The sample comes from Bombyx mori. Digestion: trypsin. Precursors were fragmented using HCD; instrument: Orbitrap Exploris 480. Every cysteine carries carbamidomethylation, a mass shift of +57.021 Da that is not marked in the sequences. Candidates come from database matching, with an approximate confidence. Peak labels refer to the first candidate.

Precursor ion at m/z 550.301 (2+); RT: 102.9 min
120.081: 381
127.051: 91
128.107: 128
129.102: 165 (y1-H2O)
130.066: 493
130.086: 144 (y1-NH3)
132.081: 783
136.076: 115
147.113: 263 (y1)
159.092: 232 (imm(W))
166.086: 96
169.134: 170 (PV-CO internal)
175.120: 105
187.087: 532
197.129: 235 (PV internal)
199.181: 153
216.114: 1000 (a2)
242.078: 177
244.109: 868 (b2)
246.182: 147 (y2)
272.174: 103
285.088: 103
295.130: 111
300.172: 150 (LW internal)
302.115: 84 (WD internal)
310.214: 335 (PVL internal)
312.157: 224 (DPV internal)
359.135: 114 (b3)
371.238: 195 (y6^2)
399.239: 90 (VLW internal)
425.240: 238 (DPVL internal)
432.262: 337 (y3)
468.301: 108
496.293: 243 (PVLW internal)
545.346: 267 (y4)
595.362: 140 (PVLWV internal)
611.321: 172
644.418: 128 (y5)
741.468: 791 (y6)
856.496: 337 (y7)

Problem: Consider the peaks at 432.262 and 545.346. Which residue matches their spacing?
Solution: Difference 113.084, in line with leucine or isoleucine (L/I) (residue mass 113.084).

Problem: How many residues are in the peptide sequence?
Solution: Peptide length = 9 residues.

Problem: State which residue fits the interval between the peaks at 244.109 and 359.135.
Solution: The step is 115.026; aspartate (D) has residue mass 115.027 and matches it.

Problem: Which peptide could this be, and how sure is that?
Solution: GWDPVLWVK
Match confidence: almost certain

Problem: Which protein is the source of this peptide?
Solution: Beta-glucuronidase (A0A8R2QY71), residues 394 to 402; the same sequence is also encoded elsewhere (other genes: 1).

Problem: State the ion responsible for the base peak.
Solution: You are looking at a2 at m/z 216.114, which corresponds to the first 2 residues (GW), charge 1+, minus CO.

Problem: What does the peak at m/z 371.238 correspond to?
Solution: What appears at m/z 371.238 is y6^2, namely the last 6 residues (PVLWVK), charge 2+.